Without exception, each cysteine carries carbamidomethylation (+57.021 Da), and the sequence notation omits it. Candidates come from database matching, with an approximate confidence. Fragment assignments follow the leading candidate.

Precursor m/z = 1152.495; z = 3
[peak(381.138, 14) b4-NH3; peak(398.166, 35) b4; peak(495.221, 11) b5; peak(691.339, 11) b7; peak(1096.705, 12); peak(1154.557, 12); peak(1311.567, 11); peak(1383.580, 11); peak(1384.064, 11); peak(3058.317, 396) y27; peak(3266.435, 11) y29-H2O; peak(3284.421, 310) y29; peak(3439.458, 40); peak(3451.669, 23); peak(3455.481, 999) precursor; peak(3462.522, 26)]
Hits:
  GNPEPPVSGEMDDNSLSPEACYECKIN(+0.98)GYPK [very weak]
  GNPEPPVSGEMDDN(+0.98)SLSPEACYECKINGYPK [very weak]
The fragments leave the site open.
Observed mass: 3454.463 Da

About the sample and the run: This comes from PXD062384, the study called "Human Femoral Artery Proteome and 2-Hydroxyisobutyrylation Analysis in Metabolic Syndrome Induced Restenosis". Sampled organism(s): Homo sapiens. Proteins were cut into peptides with trypsin. Instrument of acquisition: timsTOF Pro. These are deconvoluted peaks, so an ion of higher charge, the precursor included, can appear at its 1+ m/z.